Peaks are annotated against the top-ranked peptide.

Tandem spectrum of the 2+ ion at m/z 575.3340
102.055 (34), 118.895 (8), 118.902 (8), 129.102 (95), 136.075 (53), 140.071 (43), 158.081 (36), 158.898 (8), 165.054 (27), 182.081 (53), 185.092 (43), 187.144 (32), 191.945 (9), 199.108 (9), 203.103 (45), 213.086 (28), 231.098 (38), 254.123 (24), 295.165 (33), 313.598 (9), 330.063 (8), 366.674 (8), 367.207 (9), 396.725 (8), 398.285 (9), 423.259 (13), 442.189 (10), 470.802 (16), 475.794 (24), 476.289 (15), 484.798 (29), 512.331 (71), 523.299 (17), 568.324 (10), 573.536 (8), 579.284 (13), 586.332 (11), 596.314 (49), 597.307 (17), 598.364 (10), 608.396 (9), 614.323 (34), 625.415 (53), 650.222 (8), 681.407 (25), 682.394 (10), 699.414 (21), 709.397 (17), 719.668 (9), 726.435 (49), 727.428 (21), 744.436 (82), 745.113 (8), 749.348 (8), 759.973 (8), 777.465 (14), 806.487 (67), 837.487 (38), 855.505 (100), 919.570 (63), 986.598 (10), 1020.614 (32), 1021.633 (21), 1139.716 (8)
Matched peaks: 182.081 = y1 | 295.165 = y2 | 423.259 = y3 | 806.487 = y6 | 919.570 = y7 | 1020.614 = y8 | 231.098 = b2 | 614.323 = b5 | 855.505 = b7 | 484.798 = b8++ | 213.086 = b2-H2O | 596.314 = b5-H2O | 709.397 = b6-H2O | 837.487 = b7-H2O | 475.794 = b8-H2O++ | 476.289 = b8-NH3++ | 102.055 = a1 | 203.103 = a2 | 586.332 = a5 | 398.285 = internal RIK | 512.331 = internal NRIK | 136.075 = Y immonium
Peptide: ETINRIKLY - 0.99
Mods: none
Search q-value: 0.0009
From protein: Rab GDP dissociation inhibitor beta (GDI2, P50395)

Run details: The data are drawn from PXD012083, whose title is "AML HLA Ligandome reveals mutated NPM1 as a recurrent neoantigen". Species: Homo sapiens. The sample: material: peripheral blood mononuclear cells; clinical group: acute myeloid leukemia; extract: HLA-bound peptides (immunoprecipitation). The spectra come from peptides that were not subjected to protease digestion. How were the ions fragmented? By HCD.